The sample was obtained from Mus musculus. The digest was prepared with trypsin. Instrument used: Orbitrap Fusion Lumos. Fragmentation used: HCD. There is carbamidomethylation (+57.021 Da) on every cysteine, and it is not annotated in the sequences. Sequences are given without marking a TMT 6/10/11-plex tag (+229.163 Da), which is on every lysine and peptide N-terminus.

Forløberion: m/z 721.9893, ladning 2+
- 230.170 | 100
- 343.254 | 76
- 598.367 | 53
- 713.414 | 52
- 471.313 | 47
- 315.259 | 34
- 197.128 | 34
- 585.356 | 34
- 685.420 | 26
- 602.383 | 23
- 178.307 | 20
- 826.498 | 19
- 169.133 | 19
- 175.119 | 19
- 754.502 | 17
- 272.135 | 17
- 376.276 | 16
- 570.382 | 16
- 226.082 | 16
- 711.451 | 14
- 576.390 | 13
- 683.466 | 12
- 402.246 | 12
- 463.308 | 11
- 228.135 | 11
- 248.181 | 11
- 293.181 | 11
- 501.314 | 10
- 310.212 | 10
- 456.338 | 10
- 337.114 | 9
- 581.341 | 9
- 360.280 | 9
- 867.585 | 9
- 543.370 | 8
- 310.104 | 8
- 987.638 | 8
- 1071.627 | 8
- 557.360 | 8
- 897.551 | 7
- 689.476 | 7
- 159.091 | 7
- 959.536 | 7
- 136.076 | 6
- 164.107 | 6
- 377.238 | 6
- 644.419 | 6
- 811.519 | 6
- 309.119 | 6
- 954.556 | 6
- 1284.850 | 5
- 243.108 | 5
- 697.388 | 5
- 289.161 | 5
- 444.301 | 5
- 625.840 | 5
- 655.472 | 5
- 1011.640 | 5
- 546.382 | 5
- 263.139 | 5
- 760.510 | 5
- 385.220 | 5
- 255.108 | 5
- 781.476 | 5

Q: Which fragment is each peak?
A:
* 376.276 = y1 +K
* 463.308 = y2 +S
* 576.390 = y3 +I
* 689.476 = y4 +I
* 760.510 = y5 +A
* 987.638 = y7 +NL
* 343.254 = b1 +L
* 456.338 = b2 +L
* 570.382 = b3 +N
* 683.466 = b4 +L
* 754.502 = b5 +A
* 867.585 = b6 +I
* 315.259 = a1
* 655.472 = a4
* 230.170 = cleaved tag

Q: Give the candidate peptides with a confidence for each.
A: LLNLAIISK
Estimated confidence: 99%

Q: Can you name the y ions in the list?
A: y1, y2, y3, y4, y5 and y7.

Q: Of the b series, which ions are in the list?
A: b1, b2, b3, b4, b5 and b6.

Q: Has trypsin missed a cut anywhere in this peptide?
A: Count: 0.

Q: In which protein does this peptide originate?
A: Long-chain-fatty-acid--CoA ligase 5 (Acsl5, Q8JZR0), residues 374 to 382.